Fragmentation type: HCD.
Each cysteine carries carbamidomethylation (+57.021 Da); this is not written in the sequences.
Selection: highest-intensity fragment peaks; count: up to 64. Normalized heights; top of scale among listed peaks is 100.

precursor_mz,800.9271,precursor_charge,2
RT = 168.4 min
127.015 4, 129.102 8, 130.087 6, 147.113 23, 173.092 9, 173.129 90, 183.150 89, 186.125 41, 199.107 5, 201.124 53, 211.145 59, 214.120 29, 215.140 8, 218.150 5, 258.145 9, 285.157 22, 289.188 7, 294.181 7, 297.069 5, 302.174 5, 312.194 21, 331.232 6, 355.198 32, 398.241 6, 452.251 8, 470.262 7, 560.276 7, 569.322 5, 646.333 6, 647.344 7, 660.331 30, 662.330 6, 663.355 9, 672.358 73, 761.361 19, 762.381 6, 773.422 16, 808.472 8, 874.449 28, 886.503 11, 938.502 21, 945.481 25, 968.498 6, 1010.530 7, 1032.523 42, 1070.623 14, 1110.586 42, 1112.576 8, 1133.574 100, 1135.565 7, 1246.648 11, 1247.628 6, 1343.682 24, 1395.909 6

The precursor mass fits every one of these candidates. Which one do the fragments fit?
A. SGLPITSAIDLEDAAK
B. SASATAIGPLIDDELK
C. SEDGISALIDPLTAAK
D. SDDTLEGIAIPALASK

A: SGLPITSAIDLEDAAK. Matched b and y ions: 15 for A, 1 for B, 3 for C and 1 for D.

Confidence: 99%
Fragment matches:
ion	m/z
y1	147.113
y2	218.150
y3	289.188
y6	646.333
y7	761.361
y8	874.449
y9	945.481
y10	1032.523
y11	1133.574
y12	1246.648
y13	1343.682
y13(2+)	672.358
b3	258.145
b4	355.198
b6	569.322
y1-H2O	129.102
y1-NH3	130.087
y2-NH3	201.124
y13-H2O(2+)	663.355
int. LP-CO	183.150
int. LP	211.145
int. IT	215.140
int. PIT-H2O	294.181
int. PIT	312.194
int. PITSA	470.262